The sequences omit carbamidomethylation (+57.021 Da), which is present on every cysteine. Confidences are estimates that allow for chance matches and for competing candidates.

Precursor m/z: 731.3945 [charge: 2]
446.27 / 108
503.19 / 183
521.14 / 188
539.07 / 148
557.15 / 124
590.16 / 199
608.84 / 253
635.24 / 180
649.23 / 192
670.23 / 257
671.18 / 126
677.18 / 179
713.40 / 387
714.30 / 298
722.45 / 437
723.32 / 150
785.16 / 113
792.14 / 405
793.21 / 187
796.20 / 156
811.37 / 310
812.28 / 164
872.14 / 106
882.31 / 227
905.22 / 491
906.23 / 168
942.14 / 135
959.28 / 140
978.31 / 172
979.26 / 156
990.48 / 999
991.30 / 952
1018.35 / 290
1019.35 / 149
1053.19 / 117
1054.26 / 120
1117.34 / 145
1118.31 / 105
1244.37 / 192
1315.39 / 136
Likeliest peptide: GSSIVLLDSSGDIAK, 99%
Error: +1.5 ppm
Explained intensity: 44%
Bonds covered: 9 of 14
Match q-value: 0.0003
Protein: Rhodanese domain-containing protein (KP509_05G078000, A0A8T2UQ94)
Position in protein: 336-350
Taxon: Ceratopteris richardii
Observed mass: 1460.774 Da
Order not shown by the fragments: G1-I4, G11-I13
Fragment assignments:
mz,ion
503.19,y5+
590.16,y6+
677.18,y7+
792.14,y8+
905.22,y9+
1018.35,y10+
1117.34,y11+
557.15,b6+
670.23,b7+
785.16,b8+
959.28,b10+
1244.37,b13+
1315.39,b14+
539.07,b6-H2O+
722.45,precursor-H2O++
671.18,b7+ iso1
793.21,y8+ iso1
906.23,y9+ iso1
1019.35,y10+ iso1
1118.31,y11+ iso1

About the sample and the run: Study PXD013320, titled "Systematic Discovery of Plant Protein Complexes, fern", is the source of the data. The sample was sourced from Ceratopteris richardii. Sample details: run type: fraction series; material: frond extract; extract: native extract, size exclusion chromatography. Proteins were cut into peptides with trypsin. Acquired on Orbitrap Fusion. The fragment scans are low resolution (about ±0.5 m/z).